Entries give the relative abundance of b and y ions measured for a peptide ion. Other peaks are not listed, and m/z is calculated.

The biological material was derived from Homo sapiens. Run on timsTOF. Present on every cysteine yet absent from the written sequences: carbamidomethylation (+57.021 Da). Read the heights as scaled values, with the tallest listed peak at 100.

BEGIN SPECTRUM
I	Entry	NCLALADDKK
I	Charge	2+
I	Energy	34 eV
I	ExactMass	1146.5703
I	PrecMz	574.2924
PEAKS
760.420 ... 100 y7
576.299 ... 74 y5
388.165 ... 70 b3
689.383 ... 64 y6
873.504 ... 58 y8
390.235 ... 25 y3
505.262 ... 23 y4
275.208 ... 21 y2
275.081 ... 20 b2
459.202 ... 10 b4
572.286 ... 9 b5
873.377 ... 8 b8
643.323 ... 8 b6
758.350 ... 6 b7
1033.535 ... 2 y9
END SPECTRUM

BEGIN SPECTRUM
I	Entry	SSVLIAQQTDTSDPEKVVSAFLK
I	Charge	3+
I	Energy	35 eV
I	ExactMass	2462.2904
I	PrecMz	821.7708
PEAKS
660.364 ... 100 y12^2+
818.925 ... 64 y15^2+
387.224 ... 61 b4
274.140 ... 57 b3
1095.586 ... 53 y20^2+
982.502 ... 49 y18^2+
1039.044 ... 45 y19^2+
664.403 ... 44 y6
763.471 ... 42 y7
500.308 ... 41 b5
699.404 ... 17 b7
END SPECTRUM

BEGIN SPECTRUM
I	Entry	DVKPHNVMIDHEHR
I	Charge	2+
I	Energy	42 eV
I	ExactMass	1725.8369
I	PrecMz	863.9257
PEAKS
578.279 ... 100 y4
806.390 ... 83 y6
343.198 ... 75 b3
312.178 ... 71 y2
691.352 ... 58 b6
441.220 ... 49 y3
440.250 ... 48 b4
1384.654 ... 48 y11
921.461 ... 42 b8
1034.545 ... 41 b9
1036.499 ... 39 y8
1149.572 ... 37 b10
1150.542 ... 36 y9
790.421 ... 34 b7
577.309 ... 26 b5
693.306 ... 21 y5
937.431 ... 21 y7
END SPECTRUM

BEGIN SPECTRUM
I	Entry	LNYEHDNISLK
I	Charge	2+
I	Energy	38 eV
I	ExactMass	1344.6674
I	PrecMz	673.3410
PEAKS
826.442 ... 100 y7
689.383 ... 81 y6
391.198 ... 66 b3
228.134 ... 56 b2
1118.548 ... 49 y9
1086.485 ... 31 b9
520.240 ... 28 b4
END SPECTRUM

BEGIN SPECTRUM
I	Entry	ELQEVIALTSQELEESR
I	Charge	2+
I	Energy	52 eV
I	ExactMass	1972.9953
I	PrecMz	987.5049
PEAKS
896.509 ... 100 b8
599.304 ... 92 b5
243.134 ... 75 b2
371.193 ... 69 b3
712.388 ... 65 b6
783.425 ... 65 b7
391.194 ... 63 y3
633.320 ... 63 y5
890.421 ... 63 y7
1078.501 ... 56 y9
1603.817 ... 55 y14
500.235 ... 54 b4
977.453 ... 44 y8
520.236 ... 42 y4
1191.585 ... 28 y10
762.363 ... 26 y6
1262.622 ... 24 y11
1375.706 ... 20 y12
END SPECTRUM

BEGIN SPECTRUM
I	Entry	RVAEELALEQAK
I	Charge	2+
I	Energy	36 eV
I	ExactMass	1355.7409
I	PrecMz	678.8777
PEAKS
218.150 ... 100 y2
588.335 ... 82 y5
585.299 ... 76 b5
1011.547 ... 70 b9
882.504 ... 66 b8
769.420 ... 64 b7
346.208 ... 52 y3
772.456 ... 49 y7
475.251 ... 33 y4
698.383 ... 31 b6
659.372 ... 22 y6
1139.605 ... 18 b10
901.499 ... 12 y8
1030.542 ... 10 y9
END SPECTRUM

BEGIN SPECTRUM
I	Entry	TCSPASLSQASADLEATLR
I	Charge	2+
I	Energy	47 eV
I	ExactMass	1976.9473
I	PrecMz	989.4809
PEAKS
460.288 ... 100 y4
804.356 ... 69 b8
262.086 ... 68 b2
604.240 ... 66 b6
1003.451 ... 66 b10
589.330 ... 63 y5
717.324 ... 58 b7
702.414 ... 56 y6
1174.606 ... 47 y11
1261.638 ... 46 y12
975.511 ... 45 y9
517.208 ... 43 b5
888.479 ... 40 y8
1046.548 ... 39 y10
349.118 ... 31 b3
817.441 ... 31 y7
932.414 ... 17 b9
1374.722 ... 15 y13
END SPECTRUM

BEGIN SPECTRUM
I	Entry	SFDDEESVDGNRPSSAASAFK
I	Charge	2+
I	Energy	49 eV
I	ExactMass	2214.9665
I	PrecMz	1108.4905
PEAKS
365.218 ... 100 y3
1192.607 ... 97 y12
768.389 ... 95 y8
723.247 ... 63 b6
865.441 ... 60 y9
452.250 ... 43 y4
END SPECTRUM